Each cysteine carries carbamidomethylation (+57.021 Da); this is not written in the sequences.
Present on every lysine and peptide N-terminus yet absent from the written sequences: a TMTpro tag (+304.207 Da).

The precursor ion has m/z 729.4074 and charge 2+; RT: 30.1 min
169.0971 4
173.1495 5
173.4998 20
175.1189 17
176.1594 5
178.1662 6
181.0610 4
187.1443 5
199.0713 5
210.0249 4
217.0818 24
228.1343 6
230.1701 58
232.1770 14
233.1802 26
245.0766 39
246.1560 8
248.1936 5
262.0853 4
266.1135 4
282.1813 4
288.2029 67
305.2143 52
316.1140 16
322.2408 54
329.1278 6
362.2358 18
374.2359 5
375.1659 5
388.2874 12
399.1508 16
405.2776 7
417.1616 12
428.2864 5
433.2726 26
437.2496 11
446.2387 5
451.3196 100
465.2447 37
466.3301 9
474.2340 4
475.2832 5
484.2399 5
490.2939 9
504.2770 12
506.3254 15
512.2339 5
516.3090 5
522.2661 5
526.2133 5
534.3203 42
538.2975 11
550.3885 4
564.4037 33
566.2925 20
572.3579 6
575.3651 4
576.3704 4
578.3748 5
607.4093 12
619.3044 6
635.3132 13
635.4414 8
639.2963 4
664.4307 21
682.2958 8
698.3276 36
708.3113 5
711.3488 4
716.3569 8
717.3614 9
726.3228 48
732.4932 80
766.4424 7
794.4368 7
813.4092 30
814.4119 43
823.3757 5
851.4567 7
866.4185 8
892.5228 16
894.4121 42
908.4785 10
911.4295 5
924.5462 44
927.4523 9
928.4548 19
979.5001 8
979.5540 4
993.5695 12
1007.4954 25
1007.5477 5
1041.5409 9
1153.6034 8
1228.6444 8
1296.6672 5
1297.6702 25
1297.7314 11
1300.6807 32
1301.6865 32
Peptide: CTCPALK
Posterior probability: 99%
Mods: only the fixed ones | Precursor error: -1.7 ppm | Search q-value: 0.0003 | Protein: Chromodomain-helicase-DNA-binding protein 4 (Chd4, E9PU01) | Protein positions: 493-499 | Taxon: Rattus norvegicus | Measured neutral mass: 1456.800 Da | Order not fixed by the main ion series: none
Fragment ions: 451.3196 = y(1); 564.4037 = y(2); 635.4414 = y(3); 732.4932 = y(4); 892.5228 = y(5); 993.5695 = y(6); 465.2447 = b(1); 566.2925 = b(2); 726.3228 = b(3); 823.3757 = b(4); 894.4121 = b(5); 1007.4954 = b(6); 708.3113 = b(3)-18; 437.2496 = a(1); 538.2975 = a(2); 698.3276 = a(3); 866.4185 = a(5); 979.5001 = a(6); 282.1813 = int(PAL); 329.1278 = int(CPA); 305.2143 = whole tag
Further peaks fit a co-eluting peptide: GATPYGGVK [z=2] - 433.2726 = b(2); 534.3203 = b(3); 550.3885 = y(2); 607.4093 = y(3); 664.4307 = y(4); 794.4368 = b(5); 851.4567 = b(6); 908.4785 = b(7); 924.5462 = y(6); 1007.5477 = b(8)

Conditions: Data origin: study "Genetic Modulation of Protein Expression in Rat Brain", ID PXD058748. The sample analysed here came from Rattus norvegicus. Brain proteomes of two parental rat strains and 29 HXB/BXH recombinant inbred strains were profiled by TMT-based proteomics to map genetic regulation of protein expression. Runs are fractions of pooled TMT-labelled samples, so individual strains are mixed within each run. Recorded for this sample: material: whole brain. Digestion protease: trypsin. The mass spectrometer used was Orbitrap Fusion, with HCD as the fragmentation method.